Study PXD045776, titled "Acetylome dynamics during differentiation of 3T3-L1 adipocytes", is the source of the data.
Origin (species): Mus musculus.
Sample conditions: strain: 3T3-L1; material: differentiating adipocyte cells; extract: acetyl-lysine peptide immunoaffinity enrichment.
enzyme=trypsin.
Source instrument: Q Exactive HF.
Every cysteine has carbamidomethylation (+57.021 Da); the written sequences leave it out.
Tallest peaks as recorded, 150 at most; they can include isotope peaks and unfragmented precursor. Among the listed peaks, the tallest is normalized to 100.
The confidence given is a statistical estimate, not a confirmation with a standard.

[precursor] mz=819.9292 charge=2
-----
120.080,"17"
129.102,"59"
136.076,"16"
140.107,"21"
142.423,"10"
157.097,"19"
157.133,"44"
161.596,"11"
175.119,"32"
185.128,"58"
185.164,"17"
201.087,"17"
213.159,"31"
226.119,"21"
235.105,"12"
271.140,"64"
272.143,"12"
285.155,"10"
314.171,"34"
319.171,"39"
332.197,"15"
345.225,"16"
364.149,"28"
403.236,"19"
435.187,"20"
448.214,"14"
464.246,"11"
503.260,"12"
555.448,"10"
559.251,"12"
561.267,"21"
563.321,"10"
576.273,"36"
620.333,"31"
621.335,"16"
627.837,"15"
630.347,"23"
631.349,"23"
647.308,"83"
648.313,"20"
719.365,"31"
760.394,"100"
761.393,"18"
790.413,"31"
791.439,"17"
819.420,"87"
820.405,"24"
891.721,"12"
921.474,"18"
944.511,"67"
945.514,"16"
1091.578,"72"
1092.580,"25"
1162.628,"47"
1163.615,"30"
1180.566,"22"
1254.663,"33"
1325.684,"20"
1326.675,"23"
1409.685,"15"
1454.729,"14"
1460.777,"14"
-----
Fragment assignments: 175.12 -> y1 | 319.17 -> y3 | 448.21 -> y4 | 576.27 -> y5 | 647.31 -> y6 | 760.39 -> y7 | 944.51 -> y8 | 1091.58 -> y9 | 1162.63 -> y10 | 1325.68 -> y11 | 1454.73 -> y12 | 185.13 -> b2 | 314.17 -> b3 | 559.25 -> y5-NH3 | 464.25 -> y8-NH3++ | 157.13 -> a2 | 201.09 -> internal AE | 235.11 -> internal YA | 332.20 -> internal FK(+56.03) | 364.15 -> internal AEY | 403.24 -> internal AFK(+56.03) | 435.19 -> internal AEYA | 120.08 -> immonium F | 136.08 -> immonium Y | 648.31 -> y6 iso1 | 761.39 -> y7 iso1 | 945.51 -> y8 iso1 | 1092.58 -> y9 iso1
Shortlist:
1) IAEYAFK(+56.03)LAQESGR (confidence 0.90)
PTMs: propionylation on K7 | Molecular formula: C74H115N19O23 | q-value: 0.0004 | Protein match: Isocitrate dehydrogenase [NAD] subunit gamma 1, mitochondrial (Idh3g, P70404) | Species: Mus musculus